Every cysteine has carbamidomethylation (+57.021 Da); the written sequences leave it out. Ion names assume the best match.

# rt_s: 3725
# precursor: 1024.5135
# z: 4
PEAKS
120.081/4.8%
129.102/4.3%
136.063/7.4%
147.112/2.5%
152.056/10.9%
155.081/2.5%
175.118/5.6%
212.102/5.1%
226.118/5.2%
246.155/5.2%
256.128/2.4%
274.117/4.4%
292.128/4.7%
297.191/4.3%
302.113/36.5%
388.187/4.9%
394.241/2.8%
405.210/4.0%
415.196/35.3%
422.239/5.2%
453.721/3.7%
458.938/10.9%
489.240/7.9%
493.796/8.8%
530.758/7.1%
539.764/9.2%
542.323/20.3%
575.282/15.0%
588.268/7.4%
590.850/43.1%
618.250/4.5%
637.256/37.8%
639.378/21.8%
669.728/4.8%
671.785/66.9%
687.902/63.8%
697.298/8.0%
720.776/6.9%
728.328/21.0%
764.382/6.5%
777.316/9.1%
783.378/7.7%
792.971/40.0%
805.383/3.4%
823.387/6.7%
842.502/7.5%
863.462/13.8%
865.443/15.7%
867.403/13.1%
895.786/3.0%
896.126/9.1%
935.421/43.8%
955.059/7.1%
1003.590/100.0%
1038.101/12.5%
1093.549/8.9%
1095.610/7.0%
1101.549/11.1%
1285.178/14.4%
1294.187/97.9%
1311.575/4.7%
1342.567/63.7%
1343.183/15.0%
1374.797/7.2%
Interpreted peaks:
ion	m/z
y1	175.118
y2	246.155
y9++	493.796
y10++	542.323
y11++	590.850
y12++	639.378
y13	1374.797
y13++	687.902
y13+++	458.938
y15++	792.971
y16++	842.502
y18++	955.059
y19++	1003.590
y25++	1343.183
y25+++	895.786
b2	292.128
b3	405.210
y20-H3PO4++	1038.101
y21-H3PO4++	1095.610
y25-H3PO4++	1294.187
b2-H2O	274.117
b3-NH3	388.187
b5-NH3	588.268
b7-H2O	805.383
internal PN	212.102
internal PQ	226.118
internal PPQV	422.239
F immonium	120.081
y25+++ iso1	896.126
Plausible peptides:
#1 QYLEAFATATASGVPNGEDS[Phospho]PPQVPLPPPPPPPPRPVAR, probability 90%
Modified residues: phosphorylation on S20 | Calculated monoisotopic mass: 4094.0303 Da | Precursor error: -1.3 ppm | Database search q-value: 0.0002 | Neutral mass: 4094.025 Da | Order taken from the database: Q1-Y2, E4-V14, P15-S20, P22-Q23, P25-L26, P31-V37

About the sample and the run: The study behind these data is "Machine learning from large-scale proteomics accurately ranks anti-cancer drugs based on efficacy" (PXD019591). Origin (species): Homo sapiens. Experimental condition: material: cancer cell line. Cleaved with trypsin. Source instrument: Q Exactive Plus.